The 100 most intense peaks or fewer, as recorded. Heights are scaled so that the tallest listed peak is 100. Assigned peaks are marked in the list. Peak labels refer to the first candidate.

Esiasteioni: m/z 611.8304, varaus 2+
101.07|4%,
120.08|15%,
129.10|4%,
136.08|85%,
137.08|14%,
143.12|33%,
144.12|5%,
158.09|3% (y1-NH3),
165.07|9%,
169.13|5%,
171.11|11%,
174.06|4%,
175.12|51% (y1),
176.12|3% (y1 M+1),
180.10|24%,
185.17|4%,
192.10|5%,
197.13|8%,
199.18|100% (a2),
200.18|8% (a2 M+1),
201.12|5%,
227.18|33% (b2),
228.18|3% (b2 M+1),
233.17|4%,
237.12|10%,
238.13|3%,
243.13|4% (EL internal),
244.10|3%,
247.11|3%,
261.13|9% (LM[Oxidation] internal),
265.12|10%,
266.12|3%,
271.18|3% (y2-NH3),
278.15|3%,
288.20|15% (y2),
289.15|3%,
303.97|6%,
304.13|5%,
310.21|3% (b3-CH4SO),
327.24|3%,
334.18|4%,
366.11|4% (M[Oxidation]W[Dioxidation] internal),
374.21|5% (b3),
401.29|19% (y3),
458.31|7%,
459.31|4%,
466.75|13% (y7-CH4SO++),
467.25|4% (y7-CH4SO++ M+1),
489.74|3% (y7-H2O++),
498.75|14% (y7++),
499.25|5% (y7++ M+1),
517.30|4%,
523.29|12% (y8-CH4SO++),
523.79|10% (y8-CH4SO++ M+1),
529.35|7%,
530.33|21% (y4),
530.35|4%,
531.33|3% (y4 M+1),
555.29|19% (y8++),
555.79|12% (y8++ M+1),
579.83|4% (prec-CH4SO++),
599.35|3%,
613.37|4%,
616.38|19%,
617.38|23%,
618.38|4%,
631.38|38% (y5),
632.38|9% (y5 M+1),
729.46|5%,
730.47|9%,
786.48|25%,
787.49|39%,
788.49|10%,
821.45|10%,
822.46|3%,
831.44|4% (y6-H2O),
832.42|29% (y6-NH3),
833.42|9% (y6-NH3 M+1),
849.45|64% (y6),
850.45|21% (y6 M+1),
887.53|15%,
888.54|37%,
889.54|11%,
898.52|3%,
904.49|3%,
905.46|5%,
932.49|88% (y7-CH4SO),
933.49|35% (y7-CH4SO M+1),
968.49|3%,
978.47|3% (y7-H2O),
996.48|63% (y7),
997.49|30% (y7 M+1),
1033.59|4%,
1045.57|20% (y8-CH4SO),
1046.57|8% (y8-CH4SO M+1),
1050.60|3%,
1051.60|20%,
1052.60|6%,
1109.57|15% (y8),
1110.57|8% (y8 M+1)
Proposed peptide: ILM[Oxidation]W[Dioxidation]TELIR
Chance of being right: 90%
Molecular formula: C55H91N13O16S; Calculated mass: 1221.6427 Da; Share of listed intensity explained: 59%; Backbone bonds with an ion: 8 of 8; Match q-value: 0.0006; Source protein: NADH dehydrogenase [ubiquinone] iron-sulfur protein 8, mitochondrial (Ndufs8, Q8K3J1); Neutral mass: 1221.646 Da

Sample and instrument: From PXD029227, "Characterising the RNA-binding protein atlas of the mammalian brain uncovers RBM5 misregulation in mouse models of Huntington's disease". Derived from Mus musculus. Recorded for this sample: material: brain hemisphere dissociated cells; genotype: wild type (R6/2 littermate); treatment: UV cross-linked (254 nm); extract: oligo(dT) pull-down of RNA-bound peptides; method: Q Exactive HF, C18 nanoLC, DDA. The peptides result from digestion with trypsin. Fragment ions were generated by HCD.